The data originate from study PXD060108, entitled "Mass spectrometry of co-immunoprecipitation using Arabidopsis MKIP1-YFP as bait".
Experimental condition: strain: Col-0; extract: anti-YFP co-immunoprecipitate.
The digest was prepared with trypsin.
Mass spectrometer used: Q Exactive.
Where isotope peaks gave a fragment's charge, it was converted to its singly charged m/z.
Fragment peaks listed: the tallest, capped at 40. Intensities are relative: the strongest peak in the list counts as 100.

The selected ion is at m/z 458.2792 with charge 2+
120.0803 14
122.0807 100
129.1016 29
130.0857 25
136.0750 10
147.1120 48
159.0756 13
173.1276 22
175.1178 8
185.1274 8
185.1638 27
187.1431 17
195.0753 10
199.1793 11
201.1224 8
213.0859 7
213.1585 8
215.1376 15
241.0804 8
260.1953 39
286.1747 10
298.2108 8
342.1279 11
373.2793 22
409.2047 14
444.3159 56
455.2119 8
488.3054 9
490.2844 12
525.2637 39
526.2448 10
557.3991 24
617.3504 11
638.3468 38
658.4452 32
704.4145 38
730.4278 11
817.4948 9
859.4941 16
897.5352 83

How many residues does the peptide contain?
Residues: 8.

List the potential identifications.
QETLALLK (near certain)

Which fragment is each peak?
444.3159 y4 | 147.1120 y1 | 525.2637 b5-H2O | 260.1953 y2 | 638.3468 b6-H2O | 658.4452 y6 | 129.1016 y1-H2O | 130.0857 y1-NH3 | 557.3991 y5 | 373.2793 y3 | 187.1431 int. TL-CO | 215.1376 int. TL | 342.1279 b3-NH3 | 526.2448 b5-NH3 | 286.1747 int. TLA | 185.1274 int. LA | 455.2119 b4-NH3 | 241.0804 b2-NH3 | 298.2108 int. LAL

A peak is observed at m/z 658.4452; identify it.
The peak at m/z 658.4452 is the ion y6, which here means the last 6 residues (TLALLK), charge 1+.